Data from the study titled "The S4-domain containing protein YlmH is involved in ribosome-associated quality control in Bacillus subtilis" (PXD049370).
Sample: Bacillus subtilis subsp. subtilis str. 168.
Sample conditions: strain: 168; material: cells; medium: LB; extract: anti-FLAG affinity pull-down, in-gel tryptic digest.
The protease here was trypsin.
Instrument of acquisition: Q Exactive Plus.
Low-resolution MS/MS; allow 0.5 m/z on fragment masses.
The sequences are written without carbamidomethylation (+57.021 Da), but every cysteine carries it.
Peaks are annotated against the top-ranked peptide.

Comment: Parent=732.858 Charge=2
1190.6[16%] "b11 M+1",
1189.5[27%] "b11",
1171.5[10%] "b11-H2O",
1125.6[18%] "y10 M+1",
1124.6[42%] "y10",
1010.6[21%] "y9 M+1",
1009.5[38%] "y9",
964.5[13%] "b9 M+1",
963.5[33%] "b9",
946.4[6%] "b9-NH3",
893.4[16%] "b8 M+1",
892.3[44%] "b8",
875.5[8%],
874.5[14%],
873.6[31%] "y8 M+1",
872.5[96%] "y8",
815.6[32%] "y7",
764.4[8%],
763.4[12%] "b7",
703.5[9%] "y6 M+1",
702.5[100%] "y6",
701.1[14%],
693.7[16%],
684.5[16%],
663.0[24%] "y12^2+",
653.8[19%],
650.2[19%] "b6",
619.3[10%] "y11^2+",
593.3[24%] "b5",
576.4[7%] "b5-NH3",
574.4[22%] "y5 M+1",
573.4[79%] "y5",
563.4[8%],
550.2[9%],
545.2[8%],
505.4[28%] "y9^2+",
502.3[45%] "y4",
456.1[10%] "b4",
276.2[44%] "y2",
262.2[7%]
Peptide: (+26)-NSIDHGIEAPETR
Est. probability: 0.90
PTMs: an acetaldehyde adduct on the N-terminus
Share of listed intensity explained: 87%
Bond coverage: 10 of 12
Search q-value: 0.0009
Source protein: Chemotaxis protein CheA (cheA, P29072)
Protein positions: 408-420
Neutral mass: 1463.701 Da